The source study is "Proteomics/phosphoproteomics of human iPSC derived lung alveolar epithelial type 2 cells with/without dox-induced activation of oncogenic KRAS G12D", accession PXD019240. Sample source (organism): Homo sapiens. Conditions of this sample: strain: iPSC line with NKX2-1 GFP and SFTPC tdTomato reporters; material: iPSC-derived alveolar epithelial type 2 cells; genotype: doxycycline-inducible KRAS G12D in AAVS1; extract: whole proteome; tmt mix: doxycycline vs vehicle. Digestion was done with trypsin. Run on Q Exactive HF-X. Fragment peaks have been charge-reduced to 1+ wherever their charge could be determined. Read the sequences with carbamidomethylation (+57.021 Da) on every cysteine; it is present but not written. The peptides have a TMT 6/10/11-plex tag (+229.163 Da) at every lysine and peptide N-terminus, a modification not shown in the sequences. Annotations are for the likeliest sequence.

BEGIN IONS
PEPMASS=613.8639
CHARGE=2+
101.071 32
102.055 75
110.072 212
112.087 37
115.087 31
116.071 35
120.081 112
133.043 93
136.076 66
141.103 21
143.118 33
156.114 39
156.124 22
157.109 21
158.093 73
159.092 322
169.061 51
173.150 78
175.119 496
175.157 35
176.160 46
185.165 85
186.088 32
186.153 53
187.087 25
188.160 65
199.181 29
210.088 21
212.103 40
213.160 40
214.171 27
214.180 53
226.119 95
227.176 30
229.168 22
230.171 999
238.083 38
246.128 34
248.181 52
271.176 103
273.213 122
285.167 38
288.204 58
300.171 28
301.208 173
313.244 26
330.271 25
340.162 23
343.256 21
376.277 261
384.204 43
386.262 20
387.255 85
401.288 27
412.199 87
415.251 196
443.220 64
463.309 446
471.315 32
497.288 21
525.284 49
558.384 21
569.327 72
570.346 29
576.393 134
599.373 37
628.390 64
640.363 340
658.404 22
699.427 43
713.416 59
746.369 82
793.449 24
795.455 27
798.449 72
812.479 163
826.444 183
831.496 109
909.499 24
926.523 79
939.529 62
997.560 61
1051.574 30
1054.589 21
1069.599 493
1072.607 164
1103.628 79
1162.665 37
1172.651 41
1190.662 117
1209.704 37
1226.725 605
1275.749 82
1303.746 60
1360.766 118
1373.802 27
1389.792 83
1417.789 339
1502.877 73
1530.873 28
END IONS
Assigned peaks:
* 175.119 = y1 +R
* 288.204 = y2 +L
* 401.288 = y3 +I
* 658.404 = y5 +AW
* 812.479 = y7 +PG
* 926.523 = y8 +N
* 301.208 = b1 +A
* 415.251 = b2 +N
* 569.327 = b4 +PG
* 640.363 = b5 +A
* 826.444 = b6 +W
* 939.529 = b7 +I
* 157.109 = y1-H2O
* 158.093 = y1-NH3
* 271.176 = y2-NH3
* 570.346 = y4-NH3
* 795.455 = y7-NH3
* 909.499 = y8-NH3
* 273.213 = a1
* 387.255 = a2
* 798.449 = a6
* 1226.725 = precursor
* 226.119 = internal PGA
* 340.162 = internal NPGA
* 412.199 = internal PGAW
* 525.284 = internal PGAWI
* 112.087 = immonium R-NH3
* 159.092 = immonium W
* 230.171 = intact tag
Rank 1: ANPGAWILR (prob. 0.99)
Elemental formula: C54[13C]4H92N15[15N]O13; Theoretical neutral mass: 1225.7134 Da; Mass error: -0.1 ppm; Explained intensity: 48%; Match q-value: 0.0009; Precursor neutral mass: 1225.713 Da